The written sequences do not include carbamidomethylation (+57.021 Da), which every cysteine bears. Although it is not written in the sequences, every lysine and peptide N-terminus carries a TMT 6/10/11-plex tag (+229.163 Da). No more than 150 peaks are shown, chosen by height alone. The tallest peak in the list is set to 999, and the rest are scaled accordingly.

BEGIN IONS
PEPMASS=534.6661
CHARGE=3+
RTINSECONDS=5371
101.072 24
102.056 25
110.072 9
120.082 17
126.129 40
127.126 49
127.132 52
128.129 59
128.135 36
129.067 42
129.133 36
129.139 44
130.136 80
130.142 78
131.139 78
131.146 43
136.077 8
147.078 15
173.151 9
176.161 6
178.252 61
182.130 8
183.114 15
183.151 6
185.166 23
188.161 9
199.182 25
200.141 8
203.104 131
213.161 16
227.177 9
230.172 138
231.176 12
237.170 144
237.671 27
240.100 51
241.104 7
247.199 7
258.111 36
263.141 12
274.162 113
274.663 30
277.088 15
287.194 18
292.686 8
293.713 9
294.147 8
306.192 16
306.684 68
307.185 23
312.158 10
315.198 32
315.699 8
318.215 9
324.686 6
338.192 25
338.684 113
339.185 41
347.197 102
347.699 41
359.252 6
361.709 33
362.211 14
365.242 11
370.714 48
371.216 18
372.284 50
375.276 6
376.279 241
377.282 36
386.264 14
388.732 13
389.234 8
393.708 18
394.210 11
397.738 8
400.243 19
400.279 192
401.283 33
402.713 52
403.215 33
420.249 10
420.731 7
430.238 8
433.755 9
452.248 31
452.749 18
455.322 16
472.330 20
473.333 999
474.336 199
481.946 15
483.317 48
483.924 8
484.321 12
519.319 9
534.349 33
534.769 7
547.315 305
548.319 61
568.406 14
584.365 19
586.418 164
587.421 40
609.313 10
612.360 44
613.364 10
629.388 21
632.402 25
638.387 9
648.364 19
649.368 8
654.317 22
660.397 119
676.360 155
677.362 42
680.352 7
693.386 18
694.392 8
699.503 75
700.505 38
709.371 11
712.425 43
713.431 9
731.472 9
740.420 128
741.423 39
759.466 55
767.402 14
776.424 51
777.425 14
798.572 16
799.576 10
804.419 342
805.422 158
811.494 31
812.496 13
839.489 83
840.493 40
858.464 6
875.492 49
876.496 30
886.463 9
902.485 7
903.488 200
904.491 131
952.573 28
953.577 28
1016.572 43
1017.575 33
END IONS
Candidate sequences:
1. GIM[Oxidation]EQVILPK [0.99]
Formula: C67[13C]8H130N14[15N]2O19S; Monoisotopic mass: 1600.9628 Da; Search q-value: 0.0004; Source protein: Endonuclease MutS2 (mutS2, B8G0M9); Protein positions: 120-129; Species: Desulfitobacterium hafniense
Annotated peaks: Imm-Q at 101.072; Imm-E at 102.056; reporter ion at 126.129; reporter ion at 127.126; reporter ion at 127.132; reporter ion at 128.129; reporter ion at 128.135; reporter ion at 129.133; reporter ion at 129.139; reporter ion at 130.136; reporter ion at 130.142; reporter ion at 131.139; reporter ion at 131.146; internal VI-28 at 185.166; internal IL-28 at 199.182; internal VI at 213.161; internal IL at 227.177; intact tag at 230.172; intact tag M+1 at 231.176; y2^2 at 237.170; y2^2 M+1 at 237.671; internal EQ-18 at 240.100; internal EQ-18 M+1 at 241.104; internal EQ at 258.111; internal M[Oxidation]E at 277.088; b1 at 287.194; y3^2 at 293.713; y1-17 at 359.252; a2 at 372.284; y1 at 376.279; y1 M+1 at 377.282; b2 at 400.279; b2 M+1 at 401.283; y2-18 at 455.322; y2 at 473.333; y2 M+1 at 474.336; b3-64 at 483.317; b3-64 M+1 at 484.321; a3 at 519.319; b3 at 547.315; b3 M+1 at 548.319; y3-18 at 568.406; y3 at 586.418; y3 M+1 at 587.421; b4-64 at 612.360; b4-64 M+1 at 613.364; a4 at 648.364; a4 M+1 at 649.368; b4 at 676.360; b4 M+1 at 677.362; y4 at 699.503; y4 M+1 at 700.505; b5-64 at 740.420; b5-64 M+1 at 741.423; a5 at 776.424; a5 M+1 at 777.425; y5 at 798.572; y5 M+1 at 799.576; b5 at 804.419; b5 M+1 at 805.422; b6-64 at 839.489; b6-64 M+1 at 840.493; a6 at 875.492; a6 M+1 at 876.496; b6-17 at 886.463; b6 at 903.488; b6 M+1 at 904.491; b7-64 at 952.573; b7-64 M+1 at 953.577; b7 at 1016.572; b7 M+1 at 1017.575

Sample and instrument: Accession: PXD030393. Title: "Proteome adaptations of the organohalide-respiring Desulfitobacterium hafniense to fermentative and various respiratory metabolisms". The analysed material came from Desulfitobacterium hafniense DCB-2. Conditions of this sample: strain: DCB-2; material: cells; extract: OFF-Gel peptide fraction; fraction: 04. Peptides were produced with trypsin as the protease. The measurements used Orbitrap Fusion Lumos as the mass spectrometer and HCD for fragmentation.